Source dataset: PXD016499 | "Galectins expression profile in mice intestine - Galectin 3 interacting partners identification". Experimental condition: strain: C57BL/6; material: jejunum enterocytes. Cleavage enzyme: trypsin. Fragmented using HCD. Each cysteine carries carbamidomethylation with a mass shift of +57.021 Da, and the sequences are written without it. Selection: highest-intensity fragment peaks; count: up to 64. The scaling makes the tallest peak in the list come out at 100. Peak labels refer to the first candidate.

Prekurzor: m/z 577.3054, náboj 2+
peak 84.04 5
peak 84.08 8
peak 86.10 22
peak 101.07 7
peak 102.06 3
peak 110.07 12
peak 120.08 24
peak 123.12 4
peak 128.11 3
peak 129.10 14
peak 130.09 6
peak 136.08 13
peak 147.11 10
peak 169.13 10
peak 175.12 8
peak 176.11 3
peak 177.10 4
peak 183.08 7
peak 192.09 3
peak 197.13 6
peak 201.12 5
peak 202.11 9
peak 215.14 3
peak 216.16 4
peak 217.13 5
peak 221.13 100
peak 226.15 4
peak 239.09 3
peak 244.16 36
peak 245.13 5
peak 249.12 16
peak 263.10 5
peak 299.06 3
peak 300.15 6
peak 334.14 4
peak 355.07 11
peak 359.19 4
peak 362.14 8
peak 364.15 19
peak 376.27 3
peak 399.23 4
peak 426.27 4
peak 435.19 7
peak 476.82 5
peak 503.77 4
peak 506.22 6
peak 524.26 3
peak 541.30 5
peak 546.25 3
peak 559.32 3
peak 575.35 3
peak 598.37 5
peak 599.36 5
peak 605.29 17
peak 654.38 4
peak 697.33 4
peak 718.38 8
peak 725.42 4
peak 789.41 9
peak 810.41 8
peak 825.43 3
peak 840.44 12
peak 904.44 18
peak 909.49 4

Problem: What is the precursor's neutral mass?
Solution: 1152.596 Da [(m/z − 1.00728) × 2].

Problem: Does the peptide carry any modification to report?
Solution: No, nothing to report.

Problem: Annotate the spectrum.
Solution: 147.11 [y1 +K], 697.33 [y5], 810.41 [y6 +L], 909.49 [y7 +V], 503.77 [y8^2+ +P], 245.13 [b2 +FP], 129.10 [y1-18], 130.09 [y1-17], 217.13 [a2], 84.08 [imm(K-17)], 86.10 [imm(L/I)], 110.07 [imm(H)], 120.08 [imm(F)], 136.08 [imm(Y)]

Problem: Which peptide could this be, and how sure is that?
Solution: FPVLSYYHK, probability 0.99
Further peaks fit a co-eluting peptide: TFDAIVM[Oxidation]DPK [z=2] - 244.16 [y2], 249.12 [b2], 359.19 [y3], 364.15 [b3], 435.19 [b4], 506.22 [y4], 605.29 [y5], 718.38 [y6], 789.41 [y7], 904.44 [y8]